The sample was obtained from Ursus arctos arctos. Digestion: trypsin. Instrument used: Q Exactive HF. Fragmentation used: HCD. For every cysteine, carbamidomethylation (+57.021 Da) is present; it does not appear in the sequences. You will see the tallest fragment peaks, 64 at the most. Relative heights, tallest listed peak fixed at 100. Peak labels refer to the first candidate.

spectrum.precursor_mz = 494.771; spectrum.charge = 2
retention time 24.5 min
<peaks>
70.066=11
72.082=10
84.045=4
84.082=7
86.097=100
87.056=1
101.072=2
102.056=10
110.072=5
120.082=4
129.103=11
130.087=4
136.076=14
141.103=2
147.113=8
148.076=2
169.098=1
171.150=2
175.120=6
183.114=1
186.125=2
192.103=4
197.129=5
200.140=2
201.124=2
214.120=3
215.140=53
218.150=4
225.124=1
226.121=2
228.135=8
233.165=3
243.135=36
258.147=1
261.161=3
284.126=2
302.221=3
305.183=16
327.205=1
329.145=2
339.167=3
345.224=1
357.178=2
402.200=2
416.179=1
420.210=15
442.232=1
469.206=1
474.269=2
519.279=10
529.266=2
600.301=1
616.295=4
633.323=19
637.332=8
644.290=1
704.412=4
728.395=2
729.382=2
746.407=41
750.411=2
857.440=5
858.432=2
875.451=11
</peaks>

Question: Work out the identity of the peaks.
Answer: immonium L/I (86.10); a2 (215.14); y7 (746.41); b2 (243.14); y6 (633.32); y3 (305.18); y4 (420.21); y1-H2O (129.10); y8 (875.45); y5 (519.28); immonium E (102.06); immonium V (72.08); y1 (147.11); internal LN (228.14); immonium K-NH3 (84.08); y8-H2O (857.44); immonium E-H2O (84.05); y6-NH3 (616.30); y1-NH3 (130.09); y2 (218.15); internal NV (214.12); internal ELN-H2O (339.17); internal NV-CO (186.13); internal NVD (329.15); internal ELN (357.18); y7-H2O (728.40); y4-H2O (402.20); y2-H2O (200.14); y2-NH3 (201.12); y7-NH3 (729.38); internal LNV (327.21); internal LNVD (442.23); internal NVDS (416.18); immonium N (87.06); b2-H2O (225.12)

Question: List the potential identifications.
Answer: LELNVDSAK
Confidence: confident
Close rivals: none in contention

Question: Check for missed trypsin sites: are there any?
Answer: Zero.

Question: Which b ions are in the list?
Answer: b2.

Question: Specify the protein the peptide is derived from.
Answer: Uncharacterized protein (C4A, A0A452SGC6, Ursus americanus), residues 570 to 578; number of other genes with the same peptide: 1.

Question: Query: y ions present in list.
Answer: y1, y2, y3, y4, y5, y6, y7 and y8.